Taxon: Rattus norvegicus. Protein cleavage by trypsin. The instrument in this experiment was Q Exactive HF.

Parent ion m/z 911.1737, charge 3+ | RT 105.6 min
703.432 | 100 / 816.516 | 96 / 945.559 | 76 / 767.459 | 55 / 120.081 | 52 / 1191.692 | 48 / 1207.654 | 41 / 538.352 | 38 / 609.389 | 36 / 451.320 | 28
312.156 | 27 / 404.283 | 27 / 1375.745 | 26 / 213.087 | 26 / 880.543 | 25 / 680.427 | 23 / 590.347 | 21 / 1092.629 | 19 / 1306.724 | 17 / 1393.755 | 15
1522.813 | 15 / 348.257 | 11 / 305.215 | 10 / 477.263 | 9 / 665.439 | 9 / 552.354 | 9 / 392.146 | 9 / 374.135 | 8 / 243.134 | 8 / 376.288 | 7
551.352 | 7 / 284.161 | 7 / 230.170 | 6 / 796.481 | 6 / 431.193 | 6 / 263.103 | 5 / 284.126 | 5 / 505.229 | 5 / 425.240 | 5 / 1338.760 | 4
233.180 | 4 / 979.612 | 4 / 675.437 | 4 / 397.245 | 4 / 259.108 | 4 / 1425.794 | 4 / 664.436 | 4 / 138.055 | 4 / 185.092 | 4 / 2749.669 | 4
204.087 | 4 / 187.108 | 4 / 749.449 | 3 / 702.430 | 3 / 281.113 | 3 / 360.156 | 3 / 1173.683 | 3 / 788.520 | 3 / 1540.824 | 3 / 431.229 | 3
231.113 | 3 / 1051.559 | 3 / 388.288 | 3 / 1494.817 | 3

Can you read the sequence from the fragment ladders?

Precursor m/z 911.1737 at 3+ works out to 2730.499 Da neutral mass.

The y series goes from the C-terminus, and its starting value is water plus a proton (19.018):
y1 451.320: +432.302 = K(+304.21)
y2 538.352: +87.032 = S
y3 609.389: +71.037 = A
y4 680.427: +71.038 = A
y5 767.459: +87.032 = S
y6 880.543: +113.084 = L/I
y7 979.612: +99.069 = V
y9 1191.692: +212.080 = maybe D + P; order not shown
y10 1338.760: +147.068 = F
y11 1425.794: +87.034 = S
Going from the last y ion to the whole peptide (MH+): 1305.71 = an unassigned stretch

b fragments, read from the N-terminus, starting with one proton (1.007):
b2 477.263: +476.256 = maybe D + G, after taking off the terminal +304.21; order not shown
b3 590.347: +113.084 = L/I
b4 703.432: +113.085 = L/I
b5 816.516: +113.084 = L/I
b6 945.559: +129.043 = E
b7 1092.629: +147.070 = F
b8 1207.654: +115.025 = D
b9 1306.724: +99.070 = V
b10 1393.755: +87.031 = S
b11 1540.824: +147.069 = F

The steps fix {476.256}LLLEFDVSF{212.080}VLSAASK(+304.21), where a mass stands for residues that they leave open. Read L as L or I.

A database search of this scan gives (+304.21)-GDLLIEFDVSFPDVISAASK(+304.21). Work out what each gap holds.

476.256 Da is (+304.21)-GD, whose residues add up to 476.256.
212.080 Da is PD, whose residues add up to 212.080.
Its calculated mass is 2730.498 Da, and the precursor gives 2730.499.

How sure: confident
Annotated peaks:
* 120.081 = immonium F
* 185.092 = internal-PD-CO
* 187.108 = internal-VS
* 213.087 = internal-PD
* 243.134 = internal-IE
* 263.103 = internal-FD
* 305.215 = whole tag
* 312.156 = internal-PDV
* 360.156 = internal-FPD
* 374.135 = internal-EFD-H2O
* 392.146 = internal-EFD
* 425.240 = internal-PDVI
* 431.229 = internal-VSFP
* 451.320 = y1
* 477.263 = b2
* 505.229 = internal-IEFD
* 538.352 = y2
* 590.347 = b3
* 609.389 = y3
* 675.437 = a4
* 680.427 = y4
* 703.432 = b4
* 749.449 = y5-H2O
* 767.459 = y5
* 788.520 = a5
* 816.516 = b5
* 880.543 = y6
* 945.559 = b6
* 979.612 = y7
* 1092.629 = b7
* 1173.683 = y9-H2O
* 1191.692 = y9
* 1207.654 = b8
* 1306.724 = b9
* 1338.760 = y10
* 1375.745 = b10-H2O
* 1393.755 = b10
* 1425.794 = y11
* 1522.813 = b11-H2O
* 1540.824 = b11